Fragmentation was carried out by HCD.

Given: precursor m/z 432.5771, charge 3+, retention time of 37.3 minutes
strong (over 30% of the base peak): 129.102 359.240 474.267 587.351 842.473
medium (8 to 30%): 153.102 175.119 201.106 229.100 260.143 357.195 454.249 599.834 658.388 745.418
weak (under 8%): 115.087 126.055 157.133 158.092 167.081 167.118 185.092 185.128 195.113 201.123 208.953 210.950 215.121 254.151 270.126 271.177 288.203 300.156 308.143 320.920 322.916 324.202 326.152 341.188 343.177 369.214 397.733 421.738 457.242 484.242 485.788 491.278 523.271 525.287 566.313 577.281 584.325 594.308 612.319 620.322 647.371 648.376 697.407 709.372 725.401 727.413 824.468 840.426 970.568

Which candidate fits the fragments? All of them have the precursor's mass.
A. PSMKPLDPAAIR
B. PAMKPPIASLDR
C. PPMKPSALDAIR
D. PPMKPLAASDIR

PPMKPSALDAIR, listed as C. Matched b and y ion counts: 5 for A, 3 for B, 16 for C and 11 for D.

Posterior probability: 0.99
Ions assigned: {"internal-AL-CO": 157.133, "y1-NH3": 158.092, "internal-PS-H2O": 167.081, "a2": 167.118, "y1": 175.119, "internal-PS": 185.092, "internal-AL": 185.128, "b2": 195.113, "internal-PM-CO": 201.106, "internal-PM": 229.100, "internal-MK": 260.143, "y2-NH3": 271.177, "y2": 288.203, "internal-ALD": 300.156, "b3-H2O": 308.143, "b3": 326.152, "internal-PMK": 357.195, "y3": 359.240, "internal-PSAL": 369.214, "y8²⁺": 421.738, "b4": 454.249, "y4-NH3": 457.242, "y4": 474.267, "internal-PSALD": 484.242, "y9²⁺": 485.788, "y5": 587.351, "y11²⁺": 599.834, "internal-PMKPSA": 612.319, "b6-H2O": 620.322, "y6": 658.388, "b7": 709.372, "y7-H2O": 727.413, "y7": 745.418, "y8-H2O": 824.468, "y8": 842.473, "y9": 970.568}